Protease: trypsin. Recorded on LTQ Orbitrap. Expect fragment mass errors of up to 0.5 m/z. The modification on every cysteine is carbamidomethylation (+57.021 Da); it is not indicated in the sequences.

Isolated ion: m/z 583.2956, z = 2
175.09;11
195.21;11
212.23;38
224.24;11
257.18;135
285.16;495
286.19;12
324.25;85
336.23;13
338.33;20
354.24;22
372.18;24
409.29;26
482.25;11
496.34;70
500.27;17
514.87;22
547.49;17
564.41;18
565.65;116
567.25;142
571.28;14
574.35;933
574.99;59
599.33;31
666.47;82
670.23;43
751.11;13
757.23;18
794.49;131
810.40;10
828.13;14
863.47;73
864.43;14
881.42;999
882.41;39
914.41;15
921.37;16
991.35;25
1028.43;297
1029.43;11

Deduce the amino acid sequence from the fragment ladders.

Precursor at m/z 583.2956 and 2+, hence neutral mass 1164.577 Da.

y series, read from the C-terminus, beginning at water plus a proton (19.018):
y2 338.33: +319.31 = a gap consistent with R + Y
y3 409.29: +70.96 = A
y4 496.34: +87.05 = S
y5 567.25: +70.91 = A
y6 666.47: +99.22 = V
y7 794.49: +128.02 = K/Q
y8 881.42: +86.93 = S
y9 1028.43: +147.01 = F
From the last y ion to the whole peptide (MH+): 137.15 = H

From the N-terminus, the b series, with one proton (1.007) as its origin:
b2 285.16: +284.15 = a gap consistent with F + H, or H + M(+15.99), or K/Q + R
b3 372.18: +87.02 = S
b5 599.33: +227.15 = a gap consistent with A + R, or K/Q + V, or L/I + N
b6 670.23: +70.90 = A
b? 991.35: +321.12 = a stretch of undetermined residues
From the end of the b ladder to the whole peptide (MH+, less water): 156.22 = R

From b 991.35, y 338.33 and the neutral mass: 163.09 = Y

Peptide matched to the spectrum: HFSQVASAYR, computed mass 1164.568 Da. These steps cannot tell K from Q.

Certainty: 99%
Peaks accounted for: 257.18 is a(2); 285.16 is b(2); 338.33 is y(2); 354.24 is b(3)-H2O; 372.18 is b(3); 409.29 is y(3); 496.34 is y(4); 514.87 is y(9) 2+; 567.25 is y(5); 574.35 is precursor-H2O 2+; 599.33 is b(5); 666.47 is y(6); 670.23 is b(6); 794.49 is y(7); 863.47 is y(8)-H2O; 881.42 is y(8); 882.41 is y(8) isotope; 991.35 is b(9); 1028.43 is y(9); 1029.43 is y(9) isotope